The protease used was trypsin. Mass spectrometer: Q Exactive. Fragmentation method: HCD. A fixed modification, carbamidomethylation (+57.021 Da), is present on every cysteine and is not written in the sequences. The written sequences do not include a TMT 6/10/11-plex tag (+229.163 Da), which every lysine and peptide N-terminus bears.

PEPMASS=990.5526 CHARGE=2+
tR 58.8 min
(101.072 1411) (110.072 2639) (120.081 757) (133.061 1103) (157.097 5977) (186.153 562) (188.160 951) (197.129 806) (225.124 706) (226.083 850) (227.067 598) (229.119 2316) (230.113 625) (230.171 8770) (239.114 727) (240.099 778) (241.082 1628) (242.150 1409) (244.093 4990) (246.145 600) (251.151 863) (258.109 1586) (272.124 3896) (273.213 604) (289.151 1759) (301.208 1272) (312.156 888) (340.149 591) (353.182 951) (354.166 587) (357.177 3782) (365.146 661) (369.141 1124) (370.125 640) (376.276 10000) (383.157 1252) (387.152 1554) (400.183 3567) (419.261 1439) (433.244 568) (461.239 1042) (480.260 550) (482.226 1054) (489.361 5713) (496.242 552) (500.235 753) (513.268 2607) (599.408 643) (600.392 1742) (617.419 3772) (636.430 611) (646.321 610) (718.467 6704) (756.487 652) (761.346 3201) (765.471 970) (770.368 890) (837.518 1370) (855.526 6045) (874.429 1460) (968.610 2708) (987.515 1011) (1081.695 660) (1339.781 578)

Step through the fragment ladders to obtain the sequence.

The 2+ precursor at m/z 990.5526 corresponds to a neutral mass of 1979.091 Da.

y ions in order from the C-terminus, measured from water plus a proton (19.018):
y1 376.276: +357.258 = K(+229.16)
y2 489.361: +113.085 = L/I
y3 636.430: +147.069 = F
y4 765.471: +129.041 = E
Last y ion to whole peptide (MH+): 1214.63 = a gap that this step does not resolve

b series | from N-terminus | start H+ (1.007):
b1 301.208: +300.201 = A with the terminal +229.16
b2 461.239: +160.031 = C(+57.02)
b4 646.321: +185.082 = tentatively A + N, or G + Q, order unknown
b5 761.346: +115.025 = D
b6 874.429: +113.083 = L/I
b7 987.515: +113.086 = L/I

Between the cleavages of b 987.515 and y 765.471, by the precursor mass: 228.12 = tentatively D + L/I, or E + V, order unknown

That gives AC[185.082]DLL[228.12]EFLK; these steps do not settle the rest. Mass does not tell L from I, so L stands for either.

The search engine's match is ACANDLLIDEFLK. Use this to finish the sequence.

185.082: AN, 185.080 by calculation
228.12: ID, 228.111 by calculation
Peptide mass: 1979.080 Da (calculated).

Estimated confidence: high
Identified fragments: y_1 376.28, y_2 489.36, y_3 636.43, y_4 765.47, b_1 301.21, b_2 461.24, b_4 646.32, b_5 761.35, b_6 874.43, b_7 987.52, a_1 273.21, a_2 433.24, immonium F 120.08, intact tag 230.17